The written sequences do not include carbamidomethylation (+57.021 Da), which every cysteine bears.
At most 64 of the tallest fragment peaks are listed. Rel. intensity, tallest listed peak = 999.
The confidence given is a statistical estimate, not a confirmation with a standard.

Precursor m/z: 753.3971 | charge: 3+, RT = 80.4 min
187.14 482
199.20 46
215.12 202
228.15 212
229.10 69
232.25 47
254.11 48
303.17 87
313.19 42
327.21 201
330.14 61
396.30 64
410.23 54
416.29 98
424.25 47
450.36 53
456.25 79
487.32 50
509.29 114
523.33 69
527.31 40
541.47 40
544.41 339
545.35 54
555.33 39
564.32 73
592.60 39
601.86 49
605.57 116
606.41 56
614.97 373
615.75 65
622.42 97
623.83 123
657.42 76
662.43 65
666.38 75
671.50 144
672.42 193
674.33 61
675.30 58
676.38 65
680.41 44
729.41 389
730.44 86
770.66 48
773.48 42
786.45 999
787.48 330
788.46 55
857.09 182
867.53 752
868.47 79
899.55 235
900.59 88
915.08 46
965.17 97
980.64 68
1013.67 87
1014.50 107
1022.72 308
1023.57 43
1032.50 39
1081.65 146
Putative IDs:
1. TIDTDGDRTLGTLIGGGAGALAGR (near certain, 99%)
Chemical formula: C93H160N30O35; Monoisotopic mass: 2257.1662 Da; Cleavages seen: 13 of 23; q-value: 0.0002; Measured neutral mass: 2257.169 Da
Peaks accounted for: 786.45 = y10 | 187.14 = a2 | 729.41 = y9 | 614.97 = b12-H2O++ | 544.41 = y6 | 787.48 = y10 isotope | 1022.72 = y22++ | 899.55 = y11 | 215.12 = b2 | 672.42 = y8 | 857.09 = y19++ | 671.50 = b13-H2O++ | 623.83 = b12++ | 1014.50 = b22++ | 416.29 = y4 | 965.17 = y21++ | 900.59 = y11 isotope | 1013.67 = y22-H2O++ | 303.17 = y3 | 730.44 = y9 isotope | 330.14 = b3 | 545.35 = y6 isotope | 450.36 = y11++ | 487.32 = y5 | 232.25 = y2 | 680.41 = b13++ | 527.31 = y6-NH3

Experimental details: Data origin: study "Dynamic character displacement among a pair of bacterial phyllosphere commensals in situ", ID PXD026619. The study's record names Rhizobium sp. Leaf68 and Sphingomonas sp. Leaf257. Peptides were produced with trypsin as the protease. Mass spectrometer: Orbitrap Fusion. Fragmentation method: HCD. Fragment masses are of low resolution, good to about 0.5 m/z.